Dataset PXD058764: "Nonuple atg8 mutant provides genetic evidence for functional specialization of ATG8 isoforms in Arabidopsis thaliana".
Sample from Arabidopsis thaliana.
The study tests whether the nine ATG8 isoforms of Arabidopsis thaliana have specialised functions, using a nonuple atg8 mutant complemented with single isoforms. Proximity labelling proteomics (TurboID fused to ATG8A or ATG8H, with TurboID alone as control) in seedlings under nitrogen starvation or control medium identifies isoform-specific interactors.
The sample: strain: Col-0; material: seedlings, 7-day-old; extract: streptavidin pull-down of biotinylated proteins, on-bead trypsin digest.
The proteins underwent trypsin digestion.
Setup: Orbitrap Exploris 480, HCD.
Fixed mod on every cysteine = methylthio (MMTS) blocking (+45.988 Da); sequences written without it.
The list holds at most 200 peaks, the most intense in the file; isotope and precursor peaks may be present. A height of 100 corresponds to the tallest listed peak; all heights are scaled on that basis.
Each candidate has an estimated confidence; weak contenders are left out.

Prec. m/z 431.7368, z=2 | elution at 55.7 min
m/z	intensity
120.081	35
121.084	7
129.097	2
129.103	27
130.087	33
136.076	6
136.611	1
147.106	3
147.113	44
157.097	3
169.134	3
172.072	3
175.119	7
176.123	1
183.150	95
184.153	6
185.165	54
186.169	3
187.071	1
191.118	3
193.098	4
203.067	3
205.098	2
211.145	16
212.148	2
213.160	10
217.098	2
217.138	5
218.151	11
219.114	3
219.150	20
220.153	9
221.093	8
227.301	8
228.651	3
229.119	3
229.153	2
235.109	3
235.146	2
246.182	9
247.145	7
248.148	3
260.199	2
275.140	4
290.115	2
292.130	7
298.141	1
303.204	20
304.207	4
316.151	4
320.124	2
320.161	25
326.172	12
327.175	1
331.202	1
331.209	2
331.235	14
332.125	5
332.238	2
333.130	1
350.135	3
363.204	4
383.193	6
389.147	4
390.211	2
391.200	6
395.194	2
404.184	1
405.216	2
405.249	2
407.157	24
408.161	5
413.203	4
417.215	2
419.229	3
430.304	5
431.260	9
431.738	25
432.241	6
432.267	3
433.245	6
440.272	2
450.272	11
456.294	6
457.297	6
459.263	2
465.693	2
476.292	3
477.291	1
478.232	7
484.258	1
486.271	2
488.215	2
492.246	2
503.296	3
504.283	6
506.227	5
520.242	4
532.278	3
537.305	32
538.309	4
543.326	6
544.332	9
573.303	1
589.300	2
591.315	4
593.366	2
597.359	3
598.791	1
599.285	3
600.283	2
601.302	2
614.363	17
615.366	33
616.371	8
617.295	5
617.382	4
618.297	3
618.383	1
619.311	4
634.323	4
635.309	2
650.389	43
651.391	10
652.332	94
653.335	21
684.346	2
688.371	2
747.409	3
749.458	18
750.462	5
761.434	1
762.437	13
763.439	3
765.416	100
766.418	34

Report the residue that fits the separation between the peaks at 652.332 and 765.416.
The gap amounts to 113.084; the matching residue is leucine or isoleucine (L/I) at residue mass 113.084.

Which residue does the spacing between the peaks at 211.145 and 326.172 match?
Measured gap 115.027 versus residue mass 115.027: a match to aspartate (D).

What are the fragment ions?
147.113: y1, 246.182: y2, 303.204: y3, 450.272: y4, 537.305: y5, 652.332: y6, 765.416: y7, 211.145: b2, 326.172: b3, 413.203: b4, 617.295: b6, 129.103: y1-18, 130.087: y1-17, 634.323: y6-18, 635.309: y6-17, 747.409: y7-18, 395.194: b4-18, 599.285: b6-18, 183.150: a2, 589.300: a6, 431.738: p(2+), 157.097: int(GV), 203.067: int(DS), 205.098: int(FG), 217.098: int(SF-18), 229.119: int(LD), 235.109: int(SF), 292.130: int(SFG), 298.141: int(LDS-18), 316.151: int(LDS), 332.125: int(DSF-18), 350.135: int(DSF), 391.200: int(SFGV), 407.157: int(DSFG), 120.081: imm. F, 121.084: imm. F iso1, 184.153: a2 iso1, 212.148: b2 iso1, 304.207: y3 iso1, 327.175: b3 iso1, 333.130: int(DSF-18) iso1, 408.161: int(DSFG) iso1, 432.241: p(2+) iso1, 538.309: y5 iso1, 600.283: b6-18 iso1, 618.297: b6 iso1, 653.335: y6 iso1, 766.418: y7 iso1

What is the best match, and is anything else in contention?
{"PLDSFGVK": "99%"}

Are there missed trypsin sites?
None present.

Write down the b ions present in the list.
b2, b3, b4 and b6.

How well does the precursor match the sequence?
Theoretical m/z = 431.7371, thus error = -0.7 ppm.

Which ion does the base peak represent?
m/z 765.416 is assigned as y7, that is, the last 7 residues (LDSFGVK), charge 1+.